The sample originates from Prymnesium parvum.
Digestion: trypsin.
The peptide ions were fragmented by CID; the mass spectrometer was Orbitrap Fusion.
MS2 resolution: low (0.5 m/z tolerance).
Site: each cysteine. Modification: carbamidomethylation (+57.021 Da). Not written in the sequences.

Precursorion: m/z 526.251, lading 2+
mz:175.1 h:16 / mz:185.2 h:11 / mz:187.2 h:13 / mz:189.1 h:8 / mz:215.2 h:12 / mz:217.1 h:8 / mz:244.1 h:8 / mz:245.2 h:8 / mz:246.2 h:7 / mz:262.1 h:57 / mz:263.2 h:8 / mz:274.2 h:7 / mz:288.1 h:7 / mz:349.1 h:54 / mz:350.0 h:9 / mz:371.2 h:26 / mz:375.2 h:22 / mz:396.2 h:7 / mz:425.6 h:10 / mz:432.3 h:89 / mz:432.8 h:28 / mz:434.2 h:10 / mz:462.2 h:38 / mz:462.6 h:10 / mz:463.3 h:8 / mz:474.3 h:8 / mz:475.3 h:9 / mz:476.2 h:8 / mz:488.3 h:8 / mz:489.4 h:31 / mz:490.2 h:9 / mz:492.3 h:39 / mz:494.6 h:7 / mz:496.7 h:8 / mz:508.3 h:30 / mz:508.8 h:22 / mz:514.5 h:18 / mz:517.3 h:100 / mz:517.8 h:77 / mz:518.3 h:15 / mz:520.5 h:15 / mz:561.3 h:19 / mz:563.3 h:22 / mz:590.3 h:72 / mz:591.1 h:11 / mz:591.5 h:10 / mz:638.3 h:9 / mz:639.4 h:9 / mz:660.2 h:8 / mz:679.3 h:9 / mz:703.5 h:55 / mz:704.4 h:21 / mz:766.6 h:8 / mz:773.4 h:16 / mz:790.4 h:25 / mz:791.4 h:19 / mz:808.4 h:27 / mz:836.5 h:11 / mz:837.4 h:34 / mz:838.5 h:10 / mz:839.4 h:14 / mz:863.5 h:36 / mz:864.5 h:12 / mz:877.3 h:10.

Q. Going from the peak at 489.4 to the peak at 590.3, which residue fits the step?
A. The spacing comes out at 100.9. That corresponds to threonine (T), residue mass 101.0.

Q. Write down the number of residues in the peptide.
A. Residue count: 9.

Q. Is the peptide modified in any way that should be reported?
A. The answer is no.

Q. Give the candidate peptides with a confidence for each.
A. GMCITNLSR (firm, 99%)

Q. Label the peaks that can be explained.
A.
| m/z | ion |
|---|---|
| 175.1 | y1+ |
| 189.1 | b2+ |
| 244.1 | y2-H2O+ |
| 245.2 | y2-NH3+ or y4++ |
| 262.1 | y2+ |
| 349.1 | b3+ |
| 350.0 | b3+ iso1 |
| 375.2 | y3+ |
| 432.3 | y7++ |
| 434.2 | a4+ |
| 462.2 | b4+ |
| 489.4 | y4+ |
| 490.2 | y4+ iso1 |
| 517.3 | p-H2O++ |
| 563.3 | b5+ |
| 590.3 | y5+ |
| 591.1 | y5+ iso1 |
| 703.5 | y6+ |
| 704.4 | y6+ iso1 |
| 773.4 | b7-NH3+ |
| 790.4 | b7+ |
| 863.5 | y7+ |
| 864.5 | y7+ iso1 |
| 877.3 | b8+ |

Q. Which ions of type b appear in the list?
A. b2, b3, b4, b5, b7 and b8.

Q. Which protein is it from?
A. Mechanosensitive ion channel protein (AB1Y20_013528, A0AB34IHJ9), residues 591 to 599.